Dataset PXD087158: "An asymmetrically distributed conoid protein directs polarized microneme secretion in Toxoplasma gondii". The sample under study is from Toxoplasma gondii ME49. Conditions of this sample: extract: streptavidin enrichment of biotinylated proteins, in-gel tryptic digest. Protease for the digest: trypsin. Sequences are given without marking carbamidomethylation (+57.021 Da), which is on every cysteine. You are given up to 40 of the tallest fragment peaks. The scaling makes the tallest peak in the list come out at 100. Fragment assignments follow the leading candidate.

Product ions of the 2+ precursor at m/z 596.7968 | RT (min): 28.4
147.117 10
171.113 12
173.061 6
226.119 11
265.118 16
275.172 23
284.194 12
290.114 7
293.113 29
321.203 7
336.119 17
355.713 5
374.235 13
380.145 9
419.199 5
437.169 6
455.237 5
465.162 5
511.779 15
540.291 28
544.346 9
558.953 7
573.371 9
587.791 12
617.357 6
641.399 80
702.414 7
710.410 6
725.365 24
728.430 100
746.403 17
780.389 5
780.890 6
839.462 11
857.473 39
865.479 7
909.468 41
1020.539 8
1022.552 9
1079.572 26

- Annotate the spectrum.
  265.118 is int. YE-CO, 275.172 is y3, 293.113 is int. YE, 321.203 is y7++, 336.119 is b3, 355.713 is y8-H2O++, 380.145 is int. YES, 437.169 is a4, 465.162 is b4, 544.346 is y6, 587.791 is precursor-H2O++, 641.399 is y7, 728.430 is y8, 839.462 is y9-H2O, 857.473 is y9, 1020.539 is y10

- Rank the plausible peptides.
  GDYESPGLVGAK
Conf.: secure, 99%
Another precursor seems to contribute: IGLYENLKDK/2 at m/z 596.83, with 171.113 is b2, 746.403 is y6, 909.468 is y7, 1022.552 is y8, 1079.572 is y9